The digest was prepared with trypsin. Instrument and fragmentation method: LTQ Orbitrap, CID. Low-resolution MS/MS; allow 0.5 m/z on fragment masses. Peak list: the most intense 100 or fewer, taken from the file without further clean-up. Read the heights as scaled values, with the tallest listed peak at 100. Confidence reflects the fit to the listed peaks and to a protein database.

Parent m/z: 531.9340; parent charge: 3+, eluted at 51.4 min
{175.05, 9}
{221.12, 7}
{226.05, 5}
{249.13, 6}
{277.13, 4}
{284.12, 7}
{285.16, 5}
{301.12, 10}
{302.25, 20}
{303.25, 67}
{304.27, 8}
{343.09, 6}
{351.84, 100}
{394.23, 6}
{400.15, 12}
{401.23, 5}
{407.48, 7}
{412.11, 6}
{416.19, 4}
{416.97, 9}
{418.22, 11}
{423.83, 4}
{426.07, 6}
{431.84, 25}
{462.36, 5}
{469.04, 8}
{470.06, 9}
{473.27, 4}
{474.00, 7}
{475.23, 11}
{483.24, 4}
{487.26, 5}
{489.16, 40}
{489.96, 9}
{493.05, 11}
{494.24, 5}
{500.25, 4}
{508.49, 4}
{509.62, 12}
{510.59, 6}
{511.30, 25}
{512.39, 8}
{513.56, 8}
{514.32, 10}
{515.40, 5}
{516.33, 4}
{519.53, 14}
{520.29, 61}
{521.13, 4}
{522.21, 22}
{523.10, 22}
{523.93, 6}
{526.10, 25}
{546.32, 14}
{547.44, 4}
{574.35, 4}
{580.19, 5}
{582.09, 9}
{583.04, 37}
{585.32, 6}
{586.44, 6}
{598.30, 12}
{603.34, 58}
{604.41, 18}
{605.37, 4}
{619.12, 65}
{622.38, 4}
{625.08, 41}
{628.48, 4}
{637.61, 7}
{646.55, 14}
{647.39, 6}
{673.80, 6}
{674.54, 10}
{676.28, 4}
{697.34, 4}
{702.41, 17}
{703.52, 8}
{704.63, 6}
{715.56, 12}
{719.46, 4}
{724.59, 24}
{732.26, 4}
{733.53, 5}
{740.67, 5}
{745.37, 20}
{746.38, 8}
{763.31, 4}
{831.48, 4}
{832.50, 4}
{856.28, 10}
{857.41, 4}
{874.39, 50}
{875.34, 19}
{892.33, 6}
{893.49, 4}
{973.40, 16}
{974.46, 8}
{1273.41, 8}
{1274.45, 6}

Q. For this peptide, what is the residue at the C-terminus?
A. Lysine [K].

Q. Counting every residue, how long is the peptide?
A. A total of 14 residues.

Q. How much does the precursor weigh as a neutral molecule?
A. From (m/z − 1.00728) × 3 we get 1592.780 Da.

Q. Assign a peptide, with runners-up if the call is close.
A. EGDKVSFEVGQDRK
Confidence: 99%
Not ruled out: n/a

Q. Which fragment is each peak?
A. 284.12 is b3-H2O; 302.25 is y5^2 or b3; 303.25 is y2; 351.84 is y6^2; 416.19 is y7^2; 418.22 is y3; 431.84 is y11^3; 470.06 is y12^3; 489.16 is y13^3; 511.30 is b5-H2O; 512.39 is b5-H2O iso1; 526.10 is parent-H2O^3; 546.32 is y4; 547.44 is y4 iso1; 583.04 is y10^2; 585.32 is y5-H2O; 598.30 is b6-H2O; 603.34 is y5; 604.41 is y5 iso1; 646.55 is b12^2; 702.41 is y6; 703.52 is y6 iso1; 715.56 is b13-H2O^2; 724.59 is b13^2; 745.37 is b7-H2O; 746.38 is b7-H2O iso1; 763.31 is b7; 831.48 is y7; 874.39 is b8-H2O; 875.34 is b8-H2O iso1; 892.33 is b8; 893.49 is b8 iso1

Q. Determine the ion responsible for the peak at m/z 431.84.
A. The peak at m/z 431.84 belongs to y11^3, i.e. the last 11 residues (KVSFEVGQDRK), charge 3+.

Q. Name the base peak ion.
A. Ion y6^2 is the peak at m/z 351.84: the last 6 residues (VGQDRK), charge 2+.

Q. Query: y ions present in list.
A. y2, y3, y4, y5, y6, y7, y10, y11, y12 and y13.